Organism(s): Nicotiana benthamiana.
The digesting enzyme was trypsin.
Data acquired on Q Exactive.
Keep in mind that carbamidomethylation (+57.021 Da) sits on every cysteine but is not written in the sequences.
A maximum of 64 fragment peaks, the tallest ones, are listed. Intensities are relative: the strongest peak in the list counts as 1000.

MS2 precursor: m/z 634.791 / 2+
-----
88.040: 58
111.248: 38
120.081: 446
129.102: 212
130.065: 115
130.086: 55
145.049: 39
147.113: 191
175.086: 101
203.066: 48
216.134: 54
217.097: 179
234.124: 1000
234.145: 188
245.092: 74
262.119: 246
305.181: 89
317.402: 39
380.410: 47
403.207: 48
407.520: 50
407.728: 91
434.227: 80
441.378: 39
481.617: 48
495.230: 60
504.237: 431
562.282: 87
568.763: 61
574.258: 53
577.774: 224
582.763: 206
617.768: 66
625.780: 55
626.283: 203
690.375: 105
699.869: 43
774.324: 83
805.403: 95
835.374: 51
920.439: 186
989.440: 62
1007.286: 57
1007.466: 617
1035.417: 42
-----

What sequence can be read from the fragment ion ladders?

Neutral mass 1267.567 Da (precursor m/z 634.791, 2+).

y ladder (C-terminus first), start = water + proton (19.018):
y1 147.113: +128.095 = K
y2 234.145: +87.032 = S
y3 305.181: +71.036 = A
y4 434.227: +129.046 = E
y5 562.282: +128.055 = Q
y6 690.375: +128.093 = K
y7 805.403: +115.028 = D
y8 920.439: +115.036 = D
y9 1007.466: +87.027 = S
Remainder from the last y ion to MH+: 261.11 = a gap, perhaps F + N

In the b series, reading runs from the N-terminus and begins at a proton (1.007):
b2 262.119: +261.112 = a gap, perhaps F + N
b? 835.374: +573.255 = a gap of unknown composition

Reading, N- to C-terminus: <261.112>SDDKQEASK (unresolved stretches are given as masses).

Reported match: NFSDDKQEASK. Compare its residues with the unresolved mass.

The gap of 261.112 is NF, calculated 261.111.
Whole peptide: calculated 1267.568 Da, measured 1267.567.

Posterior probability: 99%
Peaks accounted for: 234.124: a2; 1007.466: y9; 120.081: imm(F); 504.237: y9(2+); 262.119: b2; 577.774: y10(2+); 129.102: y1-H2O; 626.283: prec-NH3(2+); 147.113: y1; 234.145: y2; 920.439: y8; 690.375: y6; 805.403: y7; 305.181: y3; 562.282: y5; 434.227: y4; 245.092: b2-NH3; 989.440: y9-H2O; 568.763: y10-H2O(2+); 495.230: y9-H2O(2+); 88.040: imm(D); 625.780: prec-H2O(2+); 130.086: y1-NH3; 216.134: y2-H2O; 835.374: b7; 203.066: internal SD; 403.207: y7(2+)